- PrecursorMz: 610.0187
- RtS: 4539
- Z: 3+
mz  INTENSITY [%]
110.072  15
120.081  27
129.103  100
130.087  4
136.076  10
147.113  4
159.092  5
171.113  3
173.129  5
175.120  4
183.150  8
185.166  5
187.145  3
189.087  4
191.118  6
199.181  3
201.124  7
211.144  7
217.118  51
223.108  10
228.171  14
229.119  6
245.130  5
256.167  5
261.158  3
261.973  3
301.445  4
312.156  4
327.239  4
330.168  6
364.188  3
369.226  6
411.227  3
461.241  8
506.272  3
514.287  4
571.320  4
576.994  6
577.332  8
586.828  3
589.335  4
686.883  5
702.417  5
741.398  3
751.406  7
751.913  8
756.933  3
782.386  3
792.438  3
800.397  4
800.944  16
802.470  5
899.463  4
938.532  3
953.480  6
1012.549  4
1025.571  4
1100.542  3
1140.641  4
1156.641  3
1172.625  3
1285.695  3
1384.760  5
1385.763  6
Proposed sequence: VKVETVFSHVLKPFPT
Match confidence: firm
Formula: C88H138N20O22; Backbone bonds with an ion: 13 of 15; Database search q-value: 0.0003; Source protein: Dolichyl-diphosphooligosaccharide--protein glycosyltransferase subunit 1 (rpn1, Q8AYB9); Species: Danio rerio; Specificity: one end was not made by the enzyme
Fragment annotation: 217.118: y2 | 364.188: y3 | 461.241: y4 | 589.335: y5 | 702.417: y6 | 938.532: y8 | 1025.571: y9 | 586.828: y10²⁺ | 686.883: y12²⁺ | 751.406: y13²⁺ | 800.944: y14²⁺ | 576.994: y15³⁺ | 228.171: b2 | 327.239: b3 | 514.287: b9²⁺ | 571.320: y5-H2O | 792.438: y14-NH3²⁺ | 211.144: b2-NH3 | 312.156: int VET-H2O | 330.168: int VET | 110.072: imm H | 120.081: imm F | 577.332: y15³⁺ M+1 | 751.913: y13²⁺ M+1

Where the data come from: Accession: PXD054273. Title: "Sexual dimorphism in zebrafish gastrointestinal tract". The sample was taken from Danio rerio. The peptides result from digestion with trypsin. For these measurements the instrument was Q Exactive HF and fragmentation was done by HCD.